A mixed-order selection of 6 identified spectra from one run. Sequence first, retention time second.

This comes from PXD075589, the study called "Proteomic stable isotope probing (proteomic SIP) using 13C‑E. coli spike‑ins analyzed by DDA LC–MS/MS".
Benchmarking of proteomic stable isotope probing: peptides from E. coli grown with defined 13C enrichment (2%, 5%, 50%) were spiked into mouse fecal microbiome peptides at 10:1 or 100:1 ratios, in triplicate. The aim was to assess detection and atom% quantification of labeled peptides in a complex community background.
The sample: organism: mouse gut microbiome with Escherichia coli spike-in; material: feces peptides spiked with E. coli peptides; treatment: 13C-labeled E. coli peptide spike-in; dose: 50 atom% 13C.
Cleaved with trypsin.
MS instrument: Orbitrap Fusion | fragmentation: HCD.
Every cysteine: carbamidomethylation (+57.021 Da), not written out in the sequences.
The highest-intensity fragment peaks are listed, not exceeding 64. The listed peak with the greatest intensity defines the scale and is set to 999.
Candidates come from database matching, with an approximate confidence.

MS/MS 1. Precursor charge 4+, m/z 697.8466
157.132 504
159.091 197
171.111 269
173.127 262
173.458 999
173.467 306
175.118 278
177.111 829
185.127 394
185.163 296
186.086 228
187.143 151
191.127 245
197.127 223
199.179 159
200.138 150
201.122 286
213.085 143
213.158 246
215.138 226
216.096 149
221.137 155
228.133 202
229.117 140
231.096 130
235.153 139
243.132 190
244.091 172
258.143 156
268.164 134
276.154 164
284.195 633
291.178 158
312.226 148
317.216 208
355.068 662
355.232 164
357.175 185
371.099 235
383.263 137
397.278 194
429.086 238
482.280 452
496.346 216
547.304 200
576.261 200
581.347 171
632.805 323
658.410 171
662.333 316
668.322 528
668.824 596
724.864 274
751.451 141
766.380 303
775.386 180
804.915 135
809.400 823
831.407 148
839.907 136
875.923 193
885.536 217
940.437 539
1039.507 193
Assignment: IDQGHHAGTAYLALTEAVMFDSAIEK (99%)
Fragment annotation:
- 276.154: y2
- 547.304: y5
- 662.333: y6
- 809.400: y7
- 940.437: y8
- 1039.507: y9
- 229.117: b2
- 357.175: b3
- 576.261: b11++
- 632.805: b12++
- 668.322: b13++
- 724.864: b14++
- 775.386: b15++
- 839.907: b16++
- 258.143: y2-H2O
- 766.380: b15-H2O++
- 201.122: a2
- 668.824: b13++ isotope
Eluted at 86.5 min

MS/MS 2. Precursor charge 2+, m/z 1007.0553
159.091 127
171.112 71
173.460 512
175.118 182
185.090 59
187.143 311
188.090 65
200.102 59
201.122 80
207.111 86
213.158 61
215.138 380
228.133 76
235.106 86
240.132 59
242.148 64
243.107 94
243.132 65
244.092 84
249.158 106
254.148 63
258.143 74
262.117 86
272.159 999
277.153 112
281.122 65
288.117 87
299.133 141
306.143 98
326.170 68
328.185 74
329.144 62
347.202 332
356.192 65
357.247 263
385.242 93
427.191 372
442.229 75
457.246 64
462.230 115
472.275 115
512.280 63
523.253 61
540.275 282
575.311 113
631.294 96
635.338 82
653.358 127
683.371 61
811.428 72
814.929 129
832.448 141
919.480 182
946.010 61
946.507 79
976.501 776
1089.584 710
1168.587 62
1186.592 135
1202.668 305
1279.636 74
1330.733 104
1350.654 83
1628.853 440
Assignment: TLGLPSNQIIGSGTVLDTAR (99%)
Fragment annotation:
- 175.118: y1
- 347.202: y3
- 462.230: y4
- 575.311: y5
- 832.448: y8
- 919.480: y9
- 976.501: y10
- 1089.584: y11
- 1202.668: y12
- 1330.733: y13
- 1628.853: y16
- 814.929: y16++
- 215.138: b2
- 272.159: b3
- 385.242: b4
- 683.371: b7
- 811.428: b8
- 254.148: b3-H2O
- 187.143: a2
- 357.247: a4
- 171.112: int LG
- 185.090: int PS
- 201.122: int TV
- 213.158: int VL
- 240.132: int IGS-H2O
- 242.148: int QI
- 243.107: int NQ
- 258.143: int IGS
- 281.122: int PSN-H2O
- 288.117: int DTA
- 299.133: int PSN
- 328.185: int VLD
- 356.192: int NQI
- 427.191: int PSNQ
- 540.275: int PSNQI
- 653.358: int PSNQII
Eluted at 63.1 min

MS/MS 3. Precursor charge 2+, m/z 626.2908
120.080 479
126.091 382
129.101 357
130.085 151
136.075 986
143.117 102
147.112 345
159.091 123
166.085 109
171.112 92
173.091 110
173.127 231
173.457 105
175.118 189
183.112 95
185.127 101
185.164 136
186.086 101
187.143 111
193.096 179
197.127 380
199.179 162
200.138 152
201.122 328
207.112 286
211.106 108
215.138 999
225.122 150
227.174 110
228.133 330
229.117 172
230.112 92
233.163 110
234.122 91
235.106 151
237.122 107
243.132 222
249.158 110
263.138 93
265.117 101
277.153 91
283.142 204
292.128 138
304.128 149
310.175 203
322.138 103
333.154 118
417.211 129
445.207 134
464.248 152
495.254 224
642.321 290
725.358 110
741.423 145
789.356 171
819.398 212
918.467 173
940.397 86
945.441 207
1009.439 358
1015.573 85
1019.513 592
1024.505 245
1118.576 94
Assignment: EIGYMYGQYK (99%)
Fragment annotation:
- 147.112: y1
- 310.175: y2
- 495.254: y4
- 789.356: y6
- 1009.439: y8
- 243.132: b2
- 129.101: y1-H2O
- 130.085: y1-NH3
- 225.122: b2-H2O
- 445.207: b4-H2O
- 215.138: a2
- 136.075: imm Y
Eluted at 37.0 min

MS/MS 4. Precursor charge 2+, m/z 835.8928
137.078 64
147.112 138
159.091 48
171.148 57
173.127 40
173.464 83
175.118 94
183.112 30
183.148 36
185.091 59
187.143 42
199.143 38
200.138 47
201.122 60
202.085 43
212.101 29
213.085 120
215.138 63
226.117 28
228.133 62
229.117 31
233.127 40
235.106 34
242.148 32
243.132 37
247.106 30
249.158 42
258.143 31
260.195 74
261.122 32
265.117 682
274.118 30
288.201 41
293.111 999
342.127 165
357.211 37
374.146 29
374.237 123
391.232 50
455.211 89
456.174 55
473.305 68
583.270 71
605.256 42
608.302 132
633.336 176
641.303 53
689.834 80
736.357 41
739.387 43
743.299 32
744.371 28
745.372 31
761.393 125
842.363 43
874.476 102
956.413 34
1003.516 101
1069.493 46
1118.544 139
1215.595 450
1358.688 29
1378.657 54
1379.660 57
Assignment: YEYPDELQCVNLK (99%)
Fragment annotation:
- 147.112: y1
- 260.195: y2
- 374.237: y3
- 473.305: y4
- 633.336: y5
- 761.393: y6
- 874.476: y7
- 1003.516: y8
- 1118.544: y9
- 1215.595: y10
- 608.302: y10++
- 1378.657: y11
- 689.834: y11++
- 293.111: b2
- 456.174: b3
- 357.211: y3-NH3
- 744.371: y6-NH3
- 265.117: a2
- 185.091: int PD-CO
- 200.138: int NL-CO
- 213.085: int PD
- 215.138: int EL-CO
- 228.133: int NL
- 233.127: int YP-CO
- 242.148: int LQ
- 243.132: int EL
- 261.122: int YP
- 342.127: int PDE
- 374.146: int CVN
- 455.211: int PDEL
- 583.270: int PDELQ
- 743.299: int PDELQC
- 1379.660: y11 isotope
Eluted at 49.9 min

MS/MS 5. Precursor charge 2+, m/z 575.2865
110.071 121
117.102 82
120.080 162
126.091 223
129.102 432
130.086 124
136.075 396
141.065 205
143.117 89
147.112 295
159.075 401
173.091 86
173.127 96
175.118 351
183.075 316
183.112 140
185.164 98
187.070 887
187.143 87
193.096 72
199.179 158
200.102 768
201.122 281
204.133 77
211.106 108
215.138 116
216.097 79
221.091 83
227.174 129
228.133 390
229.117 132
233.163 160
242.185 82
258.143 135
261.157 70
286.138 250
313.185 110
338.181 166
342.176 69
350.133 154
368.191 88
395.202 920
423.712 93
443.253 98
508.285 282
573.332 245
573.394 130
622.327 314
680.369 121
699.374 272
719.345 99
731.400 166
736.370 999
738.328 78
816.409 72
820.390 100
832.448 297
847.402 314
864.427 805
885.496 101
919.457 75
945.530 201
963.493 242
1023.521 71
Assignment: GEVQNNIGYR (99%)
Fragment annotation:
- 175.118: y1
- 338.181: y2
- 395.202: y3
- 508.285: y4
- 622.327: y5
- 736.370: y6
- 864.427: y7
- 963.493: y8
- 187.070: b2
- 286.138: b3
- 719.345: y6-NH3
- 847.402: y7-NH3
- 159.075: a2
- 258.143: a3
- 193.096: int GY-CO
- 201.122: int EV-CO
- 211.106: int EV-H2O
- 221.091: int GY
- 228.133: int VQ
- 229.117: int EV
- 342.176: int VQN
- 136.075: imm Y
Eluted at 15.2 min

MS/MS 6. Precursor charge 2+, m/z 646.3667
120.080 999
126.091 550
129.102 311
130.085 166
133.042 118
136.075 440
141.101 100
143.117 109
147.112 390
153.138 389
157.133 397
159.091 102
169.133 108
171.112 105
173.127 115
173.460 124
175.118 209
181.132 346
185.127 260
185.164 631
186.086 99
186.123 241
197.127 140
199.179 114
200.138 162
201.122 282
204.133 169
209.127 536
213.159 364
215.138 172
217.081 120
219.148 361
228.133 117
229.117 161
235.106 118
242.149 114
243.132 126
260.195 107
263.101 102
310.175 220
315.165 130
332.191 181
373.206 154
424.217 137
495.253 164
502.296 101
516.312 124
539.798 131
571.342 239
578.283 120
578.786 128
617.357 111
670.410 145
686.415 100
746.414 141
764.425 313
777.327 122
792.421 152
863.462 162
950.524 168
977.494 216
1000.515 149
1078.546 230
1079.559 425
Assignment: VLESVFTQIQK (95%)
Fragment annotation:
- 147.112: y1
- 516.312: y4
- 617.357: y5
- 764.425: y6
- 950.524: y8
- 1079.559: y9
- 213.159: b2
- 129.102: y1-H2O
- 130.085: y1-NH3
- 746.414: y6-H2O
- 185.164: a2
- 120.080: imm F
Eluted at 48.2 min